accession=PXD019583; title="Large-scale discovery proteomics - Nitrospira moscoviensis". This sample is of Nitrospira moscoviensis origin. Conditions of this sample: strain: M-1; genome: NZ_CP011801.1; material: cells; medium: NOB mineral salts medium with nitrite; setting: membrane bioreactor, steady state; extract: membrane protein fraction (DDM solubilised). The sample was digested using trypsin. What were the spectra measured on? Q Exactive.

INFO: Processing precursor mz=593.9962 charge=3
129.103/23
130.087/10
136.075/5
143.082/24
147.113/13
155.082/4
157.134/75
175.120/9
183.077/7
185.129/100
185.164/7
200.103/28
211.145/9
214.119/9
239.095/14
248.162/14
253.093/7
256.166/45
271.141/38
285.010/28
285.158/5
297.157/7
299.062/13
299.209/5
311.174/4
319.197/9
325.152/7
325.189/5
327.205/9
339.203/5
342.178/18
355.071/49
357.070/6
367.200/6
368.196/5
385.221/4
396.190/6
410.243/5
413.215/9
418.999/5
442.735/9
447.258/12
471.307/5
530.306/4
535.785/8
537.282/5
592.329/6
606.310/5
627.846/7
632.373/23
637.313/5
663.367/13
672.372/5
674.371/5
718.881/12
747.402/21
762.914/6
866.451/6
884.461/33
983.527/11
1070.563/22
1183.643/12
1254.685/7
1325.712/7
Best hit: LAAAQAALSVHDGKGAATK - high, 99%
Modified residues: none | Theoretical neutral mass: 1778.9639 Da | Mass error: +1.6 ppm | Matched intensity: 71% | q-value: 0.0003 | From protein: Pyruvate, phosphate dikinase (ppdK, A0A0K2GF53) | Organism: Nitrospira moscoviensis
Annotated peaks: 129.103 = y(1)-18, 130.087 = y(1)-17, 143.082 = internal AA, 147.113 = y(1), 157.134 = a(2), 185.129 = b(2), 200.103 = internal AQ, 214.119 = internal AAA, 248.162 = y(2), 253.093 = internal HD, 256.166 = b(3), 271.141 = internal AAQ, 299.209 = a(4), 319.197 = y(3), 327.205 = b(4), 342.178 = internal AAAQ, 442.735 = y(9)^2, 447.258 = y(5), 535.785 = y(11)^2, 592.329 = y(12)^2, 627.846 = y(13)^2, 632.373 = y(7), 663.367 = y(14)^2, 718.881 = y(15)-17^2, 747.402 = y(8), 762.914 = y(16)^2, 866.451 = y(9)-18, 884.461 = y(9), 983.527 = y(10), 1070.563 = y(11), 1183.643 = y(12), 1254.685 = y(13), 1325.712 = y(14)